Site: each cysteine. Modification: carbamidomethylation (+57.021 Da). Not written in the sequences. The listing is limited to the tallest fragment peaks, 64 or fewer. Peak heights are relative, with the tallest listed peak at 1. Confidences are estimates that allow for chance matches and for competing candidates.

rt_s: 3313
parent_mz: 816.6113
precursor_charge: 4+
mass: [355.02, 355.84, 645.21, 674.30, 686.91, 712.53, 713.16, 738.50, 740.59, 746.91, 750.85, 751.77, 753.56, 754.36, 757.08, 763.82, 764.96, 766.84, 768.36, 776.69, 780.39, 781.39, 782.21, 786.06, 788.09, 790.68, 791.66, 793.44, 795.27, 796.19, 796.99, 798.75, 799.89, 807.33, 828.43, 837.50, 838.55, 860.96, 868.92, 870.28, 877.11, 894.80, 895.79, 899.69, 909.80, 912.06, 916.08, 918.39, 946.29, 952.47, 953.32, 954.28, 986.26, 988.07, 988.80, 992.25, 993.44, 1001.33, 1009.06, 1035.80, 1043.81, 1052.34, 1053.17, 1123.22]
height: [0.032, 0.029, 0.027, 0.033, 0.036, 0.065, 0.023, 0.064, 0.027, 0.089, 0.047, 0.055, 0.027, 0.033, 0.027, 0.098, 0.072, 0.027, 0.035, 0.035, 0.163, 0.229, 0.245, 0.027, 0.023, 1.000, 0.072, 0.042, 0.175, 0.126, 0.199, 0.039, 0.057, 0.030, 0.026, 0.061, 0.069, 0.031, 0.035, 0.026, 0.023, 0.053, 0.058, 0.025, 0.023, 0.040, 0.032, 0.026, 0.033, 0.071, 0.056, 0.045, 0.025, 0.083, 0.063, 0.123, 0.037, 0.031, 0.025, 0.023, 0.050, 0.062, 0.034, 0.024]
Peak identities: none
Candidates: unassigned
Observed mass: 3262.416 Da

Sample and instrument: Enzymatic digestion was performed using trypsin. Method used for fragmentation: CID. Fragment masses are of low resolution, good to about 0.5 m/z.